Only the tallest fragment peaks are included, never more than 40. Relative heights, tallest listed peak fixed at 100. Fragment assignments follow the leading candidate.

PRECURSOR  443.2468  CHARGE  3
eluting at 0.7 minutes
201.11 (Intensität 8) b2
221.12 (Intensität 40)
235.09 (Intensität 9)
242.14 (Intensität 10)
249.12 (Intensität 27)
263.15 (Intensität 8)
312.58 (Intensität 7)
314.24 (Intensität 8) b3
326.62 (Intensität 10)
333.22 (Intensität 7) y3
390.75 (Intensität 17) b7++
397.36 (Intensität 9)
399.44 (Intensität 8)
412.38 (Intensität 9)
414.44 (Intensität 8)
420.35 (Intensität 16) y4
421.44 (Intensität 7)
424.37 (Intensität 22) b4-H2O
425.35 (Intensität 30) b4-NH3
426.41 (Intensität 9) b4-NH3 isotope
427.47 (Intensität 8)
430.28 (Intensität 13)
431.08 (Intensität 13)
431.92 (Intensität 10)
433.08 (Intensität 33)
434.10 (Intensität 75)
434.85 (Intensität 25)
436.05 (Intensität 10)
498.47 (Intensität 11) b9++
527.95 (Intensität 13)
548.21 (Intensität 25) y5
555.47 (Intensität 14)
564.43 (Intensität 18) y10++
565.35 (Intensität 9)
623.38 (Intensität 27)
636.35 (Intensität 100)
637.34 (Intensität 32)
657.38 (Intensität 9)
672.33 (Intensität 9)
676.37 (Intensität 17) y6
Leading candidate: TVIQPLQQSASR
ID confidence: secure, 99%
Runners-up: none found
Modifications: none | Chemical formula: C56H98N18O19 | Matched intensity: 25% | Bonds covered: 6 of 11 | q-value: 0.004 | Measured neutral mass: 1326.719 Da

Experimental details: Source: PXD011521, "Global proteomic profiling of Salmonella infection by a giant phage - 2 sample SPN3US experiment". Protease used: trypsin. Note that the instrument was LTQ Orbitrap Velos. Low-resolution MS/MS; allow 0.5 m/z on fragment masses.